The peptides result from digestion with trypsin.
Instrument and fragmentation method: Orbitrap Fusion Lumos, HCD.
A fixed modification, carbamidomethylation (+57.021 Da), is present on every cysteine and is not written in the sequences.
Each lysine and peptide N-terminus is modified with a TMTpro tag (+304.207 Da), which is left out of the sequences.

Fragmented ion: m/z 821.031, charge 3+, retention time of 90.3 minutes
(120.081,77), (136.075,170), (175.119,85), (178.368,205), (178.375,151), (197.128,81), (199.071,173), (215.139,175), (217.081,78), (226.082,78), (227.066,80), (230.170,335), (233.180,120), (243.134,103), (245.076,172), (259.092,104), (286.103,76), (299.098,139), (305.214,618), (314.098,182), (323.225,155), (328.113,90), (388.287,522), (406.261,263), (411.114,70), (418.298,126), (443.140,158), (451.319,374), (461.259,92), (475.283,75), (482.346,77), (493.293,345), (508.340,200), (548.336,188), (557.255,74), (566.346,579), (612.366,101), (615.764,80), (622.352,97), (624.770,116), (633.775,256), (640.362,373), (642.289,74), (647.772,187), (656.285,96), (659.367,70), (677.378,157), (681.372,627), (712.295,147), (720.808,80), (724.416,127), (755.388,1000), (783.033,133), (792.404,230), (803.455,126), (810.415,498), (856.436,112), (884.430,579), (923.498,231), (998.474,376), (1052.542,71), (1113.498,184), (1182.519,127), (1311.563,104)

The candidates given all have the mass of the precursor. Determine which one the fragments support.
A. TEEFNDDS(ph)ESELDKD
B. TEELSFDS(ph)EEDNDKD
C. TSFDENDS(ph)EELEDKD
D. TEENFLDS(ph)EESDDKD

Option C: TSFDENDS(ph)EELEDKD.

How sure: 99%
Fragment ions: 120.081 -> immonium F; 215.139 -> int(EL-CO); 217.081 -> int(DE-CO); 227.066 -> int(DE-H2O); 243.134 -> int(EL); 245.076 -> int(DE); 259.092 -> int(EE); 305.214 -> tag ion; 406.261 -> b(1); 475.283 -> b(2)-H2O; 493.293 -> b(2); 548.336 -> y(2)-H2O; 566.346 -> y(2); 612.366 -> a(3); 622.352 -> b(3)-H2O; 640.362 -> b(3); 659.367 -> int(EDK-H2O); 677.378 -> int(EDK); 681.372 -> y(3); 755.388 -> b(4); 792.404 -> y(4)-H2O; 810.415 -> y(4); 856.436 -> a(5); 884.430 -> b(5); 923.498 -> y(5); 998.474 -> b(6); 1052.542 -> y(6); 1113.498 -> b(7); 1182.519 -> b(8)-H3PO4; 1311.563 -> b(9)-H3PO4